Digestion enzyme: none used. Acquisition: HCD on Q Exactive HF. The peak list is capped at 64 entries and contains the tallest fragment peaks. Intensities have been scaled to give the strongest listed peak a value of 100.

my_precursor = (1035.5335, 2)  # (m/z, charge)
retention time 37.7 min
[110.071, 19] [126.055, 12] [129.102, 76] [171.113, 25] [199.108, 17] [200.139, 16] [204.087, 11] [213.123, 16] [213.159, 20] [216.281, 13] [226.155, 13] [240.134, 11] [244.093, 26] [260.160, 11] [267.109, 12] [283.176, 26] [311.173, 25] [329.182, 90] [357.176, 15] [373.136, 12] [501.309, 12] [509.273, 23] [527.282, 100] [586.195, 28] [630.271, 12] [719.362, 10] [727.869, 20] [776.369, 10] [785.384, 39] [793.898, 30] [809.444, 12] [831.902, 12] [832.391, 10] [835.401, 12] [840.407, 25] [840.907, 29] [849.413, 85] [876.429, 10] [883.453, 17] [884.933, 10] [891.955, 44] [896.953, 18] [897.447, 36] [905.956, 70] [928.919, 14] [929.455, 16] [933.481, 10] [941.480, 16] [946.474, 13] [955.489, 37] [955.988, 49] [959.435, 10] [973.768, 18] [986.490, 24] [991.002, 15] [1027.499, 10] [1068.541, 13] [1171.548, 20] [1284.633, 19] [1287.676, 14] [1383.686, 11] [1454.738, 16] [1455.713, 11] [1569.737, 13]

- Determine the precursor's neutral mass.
  2069.052 Da, from (m/z − 1.00728) × 2.

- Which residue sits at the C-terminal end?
  The residue is alanine (A).

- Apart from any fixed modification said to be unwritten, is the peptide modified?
  No modifications to list.

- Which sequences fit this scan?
  #1 KAEPTPGKMQGSLEDQIVAA 0.99

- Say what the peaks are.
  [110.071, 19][?] [126.055, 12][?] [129.102, 76][?] [171.113, 25][int(VA)] [199.108, 17][int(PT)] [200.139, 16][b2] [204.087, 11][?] [213.123, 16][?] [213.159, 20][int(IV)] [216.281, 13][?] [226.155, 13][?] [240.134, 11][?] [244.093, 26][int(DQ)] [260.160, 11][y3] [267.109, 12][?] [283.176, 26][int(PGK)] [311.173, 25][b3-H2O] [329.182, 90][b3] [357.176, 15][int(DQI)] [373.136, 12][int(EDQ)] [501.309, 12][y5] [509.273, 23][b5-H2O] [527.282, 100][b5] [586.195, 28][?] [630.271, 12][?] [719.362, 10][b14-NH3++] [727.869, 20][b14++] [776.369, 10][b15-H2O++] [785.384, 39][b15++] [793.898, 30][?] [809.444, 12][b8] [831.902, 12][?] [832.391, 10][?] [835.401, 12][?] [840.407, 25][b16-H2O++] [840.907, 29][b16-NH3++] [849.413, 85][b16++] [876.429, 10][?] [883.453, 17][?] [884.933, 10][?] [891.955, 44][?] [896.953, 18][b17-H2O++] [897.447, 36][b17-NH3++] [905.956, 70][b17++] [928.919, 14][?] [929.455, 16][?] [933.481, 10][?] [941.480, 16][?] [946.474, 13][b18-H2O++] [955.489, 37][b18++] [955.988, 49][b18++ isotope] [959.435, 10][?] [973.768, 18][?] [986.490, 24][?] [991.002, 15][b19++] [1027.499, 10][?] [1068.541, 13][b10] [1171.548, 20][?] [1284.633, 19][?] [1287.676, 14][?] [1383.686, 11][?] [1454.738, 16][b14] [1455.713, 11][?] [1569.737, 13][b15]

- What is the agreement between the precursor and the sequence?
  Using the theoretical m/z of 1035.5304, one obtains an error of +3.0 ppm.

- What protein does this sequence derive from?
  Fast skeletal muscle myosin heavy chain isoform 1 (G0YU48), residues 206 to 225; number of other genes with the same peptide: 3.

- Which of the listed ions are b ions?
  b2, b3, b5, b8, b10, b14, b15, b16, b17, b18 and b19.